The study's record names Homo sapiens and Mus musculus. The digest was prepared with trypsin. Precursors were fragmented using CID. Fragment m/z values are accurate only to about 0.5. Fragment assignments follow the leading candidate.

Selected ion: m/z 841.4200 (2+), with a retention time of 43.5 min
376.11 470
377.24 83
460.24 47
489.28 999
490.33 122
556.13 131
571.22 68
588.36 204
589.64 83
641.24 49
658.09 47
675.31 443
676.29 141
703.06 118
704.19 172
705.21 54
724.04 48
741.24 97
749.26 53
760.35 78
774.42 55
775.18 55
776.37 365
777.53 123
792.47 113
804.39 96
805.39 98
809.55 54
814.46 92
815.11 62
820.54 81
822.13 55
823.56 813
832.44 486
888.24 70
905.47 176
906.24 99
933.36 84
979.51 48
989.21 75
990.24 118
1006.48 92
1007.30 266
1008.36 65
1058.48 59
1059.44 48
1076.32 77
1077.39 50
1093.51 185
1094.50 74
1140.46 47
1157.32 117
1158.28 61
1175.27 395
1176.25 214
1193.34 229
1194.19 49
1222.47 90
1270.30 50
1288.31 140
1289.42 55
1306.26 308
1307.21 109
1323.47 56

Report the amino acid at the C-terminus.
Lysine (K).

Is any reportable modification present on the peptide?
Yes, modified as follows: a TMT 6/10/11-plex tag on K13.

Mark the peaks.
376.11	y1 +K[TMT6plex]
489.28	y2 +L
588.36	y3 +V
675.31	y4 +S
776.37	y5 +T
905.47	y6 +E
1006.48	y7 +T
1093.51	y8 +S
1222.47	y9 +E
1007.30	b9
1193.34	b11 +SV
658.09	b6-H2O
888.24	b8-H2O
989.21	b9-H2O
990.24	b9-NH3
1076.32	b10-H2O
749.26	a7
832.44	parent-H2O^2
377.24	y1 iso1
490.33	y2 iso1
676.29	y4 iso1
777.53	y5 iso1
1008.36	b9 iso1
1094.50	y8 iso1
1194.19	b11 iso1

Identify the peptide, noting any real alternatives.
NDETESTETSVLK[TMT6plex], probability 0.99

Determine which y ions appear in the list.
y1, y2, y3, y4, y5, y6, y7, y8 and y9.

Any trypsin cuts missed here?
There are none.